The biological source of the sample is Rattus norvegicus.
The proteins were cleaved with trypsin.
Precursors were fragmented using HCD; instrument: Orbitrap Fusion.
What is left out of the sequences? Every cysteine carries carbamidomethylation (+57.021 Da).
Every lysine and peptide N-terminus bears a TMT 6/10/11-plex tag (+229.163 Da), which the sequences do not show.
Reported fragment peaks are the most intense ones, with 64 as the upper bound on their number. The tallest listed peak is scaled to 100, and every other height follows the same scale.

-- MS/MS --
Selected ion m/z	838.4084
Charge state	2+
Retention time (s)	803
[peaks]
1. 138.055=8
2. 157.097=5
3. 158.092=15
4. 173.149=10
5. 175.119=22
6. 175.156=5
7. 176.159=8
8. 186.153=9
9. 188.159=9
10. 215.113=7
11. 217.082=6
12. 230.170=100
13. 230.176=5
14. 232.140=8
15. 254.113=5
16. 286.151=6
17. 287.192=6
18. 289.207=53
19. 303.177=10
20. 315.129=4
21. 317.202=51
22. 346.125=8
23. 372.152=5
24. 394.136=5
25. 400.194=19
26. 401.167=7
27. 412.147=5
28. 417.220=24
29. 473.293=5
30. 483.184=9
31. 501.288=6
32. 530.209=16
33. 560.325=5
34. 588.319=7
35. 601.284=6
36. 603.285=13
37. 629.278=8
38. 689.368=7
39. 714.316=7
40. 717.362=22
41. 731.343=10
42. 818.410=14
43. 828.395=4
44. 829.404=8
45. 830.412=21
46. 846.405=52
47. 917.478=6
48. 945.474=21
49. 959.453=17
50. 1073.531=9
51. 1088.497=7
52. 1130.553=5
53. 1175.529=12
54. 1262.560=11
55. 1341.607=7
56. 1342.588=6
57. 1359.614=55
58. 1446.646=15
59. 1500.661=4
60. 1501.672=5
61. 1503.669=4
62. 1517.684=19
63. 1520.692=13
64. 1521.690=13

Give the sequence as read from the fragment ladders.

The precursor ion (m/z 838.4084, charge 2+) has a neutral mass of 1674.802 Da.

From a start of water plus a proton (19.018), the y ions read from the C-terminal end:
y1 175.119: +156.101 = R
y2 232.140: +57.021 = G
y3 303.177: +71.037 = A
y4 417.220: +114.043 = N
y ion 603.285: +186.065 = perhaps W, or A + D, or E + G (order unknown)
y ion 731.343: +128.058 = Q
y ion 830.412: +99.069 = V
y ion 959.453: +129.041 = E
y ion 1088.497: +129.044 = E
y ion 1175.529: +87.032 = S
y ion 1262.560: +87.031 = S
y ion 1359.614: +97.054 = P
From the last y ion to the whole peptide (MH+): 316.20 = S with the terminal +229.16

b ladder, starting at 1.007 for a proton, read from the N-terminus:
b1 317.202: +316.195 = S with the terminal +229.16
b3 501.288: +184.086 = perhaps P + S (order unknown)
b4 588.319: +87.031 = S
b5 717.362: +129.043 = E
b6 846.405: +129.043 = E
b7 945.474: +99.069 = V
b8 1073.531: +128.057 = Q
b9 1130.553: +57.022 = G

Between the cleavages of b 1130.553 and y 417.220, by the precursor mass: 129.04 = E

The matching sequence is SPSSEEVQGENAGR, which has a calculated mass of 1674.801 Da.

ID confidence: high
Ions assigned: 158.092 y1-NH3 | 175.119 y1 | 215.113 y2-NH3 | 217.082 internal SE | 230.170 intact tag | 232.140 y2 | 286.151 y3-NH3 | 289.207 a1 | 303.177 y3 | 315.129 internal QGE | 317.202 b1 | 346.125 internal SEE | 372.152 internal GENA | 400.194 y4-NH3 | 401.167 internal PSSE | 417.220 y4 | 473.293 a3 | 501.288 b3 | 530.209 internal PSSEE | 560.325 a4 | 588.319 b4 | 603.285 y6 | 629.278 internal PSSEEV | 689.368 a5 | 714.316 y7-NH3 | 717.362 b5 | 731.343 y7 | 818.410 a6 | 828.395 b6-H2O | 829.404 parent-H2O++ | 830.412 y8 | 846.405 b6 | 917.478 a7 | 945.474 b7 | 959.453 y9 | 1073.531 b8 | 1088.497 y10 | 1130.553 b9 | 1175.529 y11 | 1262.560 y12 | 1341.607 y13-H2O | 1342.588 y13-NH3 | 1359.614 y13